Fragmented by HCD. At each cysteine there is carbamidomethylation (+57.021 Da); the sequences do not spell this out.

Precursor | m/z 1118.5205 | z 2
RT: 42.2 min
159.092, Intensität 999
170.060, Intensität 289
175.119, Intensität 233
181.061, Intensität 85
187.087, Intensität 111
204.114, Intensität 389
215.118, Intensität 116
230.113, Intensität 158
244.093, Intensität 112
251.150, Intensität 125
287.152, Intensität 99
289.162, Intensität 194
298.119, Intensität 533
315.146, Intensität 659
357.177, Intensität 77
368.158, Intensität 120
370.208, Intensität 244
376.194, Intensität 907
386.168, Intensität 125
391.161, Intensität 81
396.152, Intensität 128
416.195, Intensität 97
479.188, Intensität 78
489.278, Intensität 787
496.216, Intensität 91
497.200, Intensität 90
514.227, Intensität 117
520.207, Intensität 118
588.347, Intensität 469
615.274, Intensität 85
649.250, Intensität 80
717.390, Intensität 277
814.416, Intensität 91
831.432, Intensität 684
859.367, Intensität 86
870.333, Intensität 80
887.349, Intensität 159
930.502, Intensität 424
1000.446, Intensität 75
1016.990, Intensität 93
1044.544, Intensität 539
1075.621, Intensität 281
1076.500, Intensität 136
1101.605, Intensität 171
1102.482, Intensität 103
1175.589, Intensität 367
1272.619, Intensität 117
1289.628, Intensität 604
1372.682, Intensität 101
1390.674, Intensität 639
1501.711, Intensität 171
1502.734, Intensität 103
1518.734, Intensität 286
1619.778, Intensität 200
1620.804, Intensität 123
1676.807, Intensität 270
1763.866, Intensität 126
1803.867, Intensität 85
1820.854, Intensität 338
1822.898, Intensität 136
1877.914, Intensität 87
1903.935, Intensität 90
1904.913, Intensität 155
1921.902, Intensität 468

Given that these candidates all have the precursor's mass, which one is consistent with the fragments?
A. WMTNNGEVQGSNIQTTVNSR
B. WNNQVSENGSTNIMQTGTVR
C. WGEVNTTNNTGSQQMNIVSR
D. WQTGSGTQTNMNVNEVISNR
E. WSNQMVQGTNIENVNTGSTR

Answer: D

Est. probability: 99%
Fragment ions:
| m/z | ion |
|---|---|
| 175.119 | y1 |
| 289.162 | y2 |
| 376.194 | y3 |
| 489.278 | y4 |
| 588.347 | y5 |
| 717.390 | y6 |
| 831.432 | y7 |
| 930.502 | y8 |
| 1044.544 | y9 |
| 1175.589 | y10 |
| 1289.628 | y11 |
| 1390.674 | y12 |
| 1518.734 | y13 |
| 1619.778 | y14 |
| 1676.807 | y15 |
| 1820.854 | y17 |
| 1921.902 | y18 |
| 315.146 | b2 |
| 416.195 | b3 |
| 1501.711 | y13-NH3 |
| 298.119 | b2-NH3 |
| 287.152 | a2 |
| 230.113 | int. QT |
| 244.093 | int. NE |
| 159.092 | imm(W) |